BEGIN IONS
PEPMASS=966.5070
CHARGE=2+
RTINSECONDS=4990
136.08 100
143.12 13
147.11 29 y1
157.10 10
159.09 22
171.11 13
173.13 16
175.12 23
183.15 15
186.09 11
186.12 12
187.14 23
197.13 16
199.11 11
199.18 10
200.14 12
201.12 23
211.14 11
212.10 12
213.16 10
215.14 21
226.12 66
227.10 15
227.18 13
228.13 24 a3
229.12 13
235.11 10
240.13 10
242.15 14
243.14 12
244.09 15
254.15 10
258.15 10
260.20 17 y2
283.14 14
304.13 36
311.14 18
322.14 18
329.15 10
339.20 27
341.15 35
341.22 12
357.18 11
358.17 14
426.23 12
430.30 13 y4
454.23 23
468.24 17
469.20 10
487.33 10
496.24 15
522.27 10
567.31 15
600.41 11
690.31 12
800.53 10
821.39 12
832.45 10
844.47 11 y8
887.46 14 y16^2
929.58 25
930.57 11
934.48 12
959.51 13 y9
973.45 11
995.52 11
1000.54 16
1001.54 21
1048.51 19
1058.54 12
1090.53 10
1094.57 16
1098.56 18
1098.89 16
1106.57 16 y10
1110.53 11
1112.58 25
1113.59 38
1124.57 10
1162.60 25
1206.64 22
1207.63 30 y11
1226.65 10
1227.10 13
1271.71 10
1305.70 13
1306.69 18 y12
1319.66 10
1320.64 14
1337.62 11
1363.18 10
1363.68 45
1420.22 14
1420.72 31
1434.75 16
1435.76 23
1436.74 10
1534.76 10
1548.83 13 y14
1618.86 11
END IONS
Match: GTPQIEVTFDIDAN[Deamidated]GIIK [85%]
Elemental formula: C86H138N20O30
Theoretical neutral mass: 1930.9888 Da
Precursor mass error: +5.5 ppm
Explained intensity: 11%
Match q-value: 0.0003
Measured neutral mass: 1930.999 Da
Residues the ladder does not order: G1-T2, P3-Q4, I5-E6, I11-N14, G15-I16

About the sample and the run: The sample was sourced from Maribacter sp. MAR_2009_72. Conditions of this sample: strain: MAR_2009_72 (DSM 29384); material: cells; medium: HaHa_100V with 0.3 g/L casamino acids; treatment: galactose; dose: 2 g/L; time: harvest at OD600 0.25. Digestion protease: trypsin. The spectra come from Q Exactive HF, and fragmentation was by HCD.